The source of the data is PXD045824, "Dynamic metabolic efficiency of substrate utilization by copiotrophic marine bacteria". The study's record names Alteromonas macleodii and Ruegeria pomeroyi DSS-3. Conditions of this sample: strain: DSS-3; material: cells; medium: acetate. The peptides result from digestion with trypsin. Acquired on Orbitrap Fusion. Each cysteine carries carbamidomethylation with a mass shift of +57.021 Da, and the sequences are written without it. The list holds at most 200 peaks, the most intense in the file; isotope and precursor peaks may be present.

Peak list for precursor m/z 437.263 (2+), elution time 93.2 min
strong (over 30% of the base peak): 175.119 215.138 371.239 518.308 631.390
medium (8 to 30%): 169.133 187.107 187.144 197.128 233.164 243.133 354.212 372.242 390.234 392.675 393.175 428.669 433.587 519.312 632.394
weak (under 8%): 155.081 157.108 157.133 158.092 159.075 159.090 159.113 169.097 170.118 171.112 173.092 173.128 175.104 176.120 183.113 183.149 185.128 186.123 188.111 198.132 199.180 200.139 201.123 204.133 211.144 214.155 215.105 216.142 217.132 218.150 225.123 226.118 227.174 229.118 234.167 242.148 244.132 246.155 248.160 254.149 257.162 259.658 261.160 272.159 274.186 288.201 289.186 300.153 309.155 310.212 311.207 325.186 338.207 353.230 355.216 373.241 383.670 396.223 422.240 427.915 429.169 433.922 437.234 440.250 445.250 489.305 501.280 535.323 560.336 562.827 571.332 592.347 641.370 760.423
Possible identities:
  ELLFPVR, 99%
Chemical formula: C42H68N10O10
Theoretical neutral mass: 872.5120 Da
Share of listed intensity explained: 65%
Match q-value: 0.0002
Protein's organism: Ruegeria pomeroyi
Measured neutral mass: 872.511 Da
Order not shown by the fragments: E1-L2
Fragment matches: 371.239 is y3+, 215.138 is a2+, 631.390 is y5+, 518.308 is y4+, 175.119 is y1+, 197.128 is PV internal, 354.212 is y3-NH3+, 243.133 is b2+, 632.394 is y5+ M+1, 519.312 is y4+ M+1, 233.164 is LF-CO internal, 372.242 is y3+ M+1, 169.133 is PV-CO internal, 225.123 is b2-H2O+, 501.280 is y4-NH3+, 338.207 is b3-H2O+, 274.186 is y2+, 158.092 is y1-NH3+, 353.230 is y3-H2O+, 259.658 is y4++, 216.142 is a2+ M+1, 261.160 is LF internal, 227.174 is LL internal, 355.216 is y3-NH3+ M+1, 199.180 is LL-CO internal, 198.132 is PV internal M+1, 234.167 is LF-CO internal M+1, 257.162 is y2-NH3+, 157.108 is y1-H2O+, 176.120 is y1+ M+1
Looks chimeric with: TLGPALEAAVTAAK, charge 3, m/z 438.25; its peaks: 218.150 is y2+, 272.159 is b3+, 289.186 is y3+, 390.234 is y4+, 440.250 is b5+, 489.305 is y5+, 560.336 is y6+